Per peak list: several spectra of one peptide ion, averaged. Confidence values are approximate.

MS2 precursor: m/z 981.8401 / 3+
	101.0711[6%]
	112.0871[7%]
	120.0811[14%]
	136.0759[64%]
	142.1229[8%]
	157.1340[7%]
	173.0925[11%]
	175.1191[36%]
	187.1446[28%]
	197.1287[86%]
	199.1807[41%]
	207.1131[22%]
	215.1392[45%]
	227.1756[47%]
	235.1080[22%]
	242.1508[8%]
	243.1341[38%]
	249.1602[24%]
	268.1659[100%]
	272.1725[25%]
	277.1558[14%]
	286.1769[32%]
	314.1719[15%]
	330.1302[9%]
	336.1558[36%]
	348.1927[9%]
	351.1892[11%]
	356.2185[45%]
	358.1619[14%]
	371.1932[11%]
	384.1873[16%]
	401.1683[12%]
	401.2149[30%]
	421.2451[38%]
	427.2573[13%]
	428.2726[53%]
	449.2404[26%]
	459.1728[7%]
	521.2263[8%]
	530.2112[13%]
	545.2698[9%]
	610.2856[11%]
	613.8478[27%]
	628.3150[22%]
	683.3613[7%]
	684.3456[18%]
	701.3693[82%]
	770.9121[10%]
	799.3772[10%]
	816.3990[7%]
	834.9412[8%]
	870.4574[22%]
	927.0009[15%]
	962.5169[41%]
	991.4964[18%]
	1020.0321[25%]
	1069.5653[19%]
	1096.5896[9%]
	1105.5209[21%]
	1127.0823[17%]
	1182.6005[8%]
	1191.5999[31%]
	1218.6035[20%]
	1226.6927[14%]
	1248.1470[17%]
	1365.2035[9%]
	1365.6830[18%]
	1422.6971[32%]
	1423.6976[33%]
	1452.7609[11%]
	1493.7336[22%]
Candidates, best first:
* ITAYIEDVDALAQAGADIIAIDGTDRPR (prob. 99%)
Modifications: none; Molecular formula: C127H207N35O45; Share of listed intensity explained: 78%; Protein: Putative N-acetylmannosamine-6-phosphate 2-epimerase (nanE, P0A761); Protein positions: 84-111
Annotation: 175.1191 [y1+] | 272.1725 [y2+] | 428.2726 [y3+] | 701.3693 [y6+] | 351.1892 [y6++] | 816.3990 [y7+] | 1226.6927 [y11+] | 613.8478 [y11++] | 770.9121 [y15++] | 834.9412 [y16++] | 870.4574 [y17++] | 927.0009 [y18++] | 962.5169 [y19++] | 1020.0321 [y20++] | 1069.5653 [y21++] | 1127.0823 [y22++] | 1191.5999 [y23++] | 1248.1470 [y24++] | 1365.2035 [y26++] | 215.1392 [b2+] | 286.1769 [b3+] | 449.2404 [b4+] | 683.3613 [y6-H2O+] | 684.3456 [y6-NH3+] | 799.3772 [y7-NH3+] | 1452.7609 [y14-NH3+] | 1182.6005 [y23-H2O++] | 197.1287 [b2-H2O+] | 268.1659 [b3-H2O+] | 187.1446 [a2+] | 421.2451 [a4+] | 173.0925 [internal-TA] | 199.1807 [internal-II-CO] | 207.1131 [internal-AY-CO] | 227.1756 [internal-II] | 235.1080 [internal-AY] | 243.1341 [internal-IE] | 249.1602 [internal-YI-CO] | 277.1558 [internal-YI] | 330.1302 [internal-DVD] | 336.1558 [internal-TAY] | 348.1927 [internal-AYI] | 358.1619 [internal-IED] | 371.1932 [internal-DALA] | 401.1683 [internal-DVDA] | 459.1728 [internal-EDVD] | 521.2263 [internal-YIED] | 101.0711 [Q immonium] | 112.0871 [R-NH3 immonium] | 136.0759 [Y immonium] | 1365.6830 [y26++ isotope]

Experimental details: Species: Escherichia coli. The data were collected using HCD fragmentation.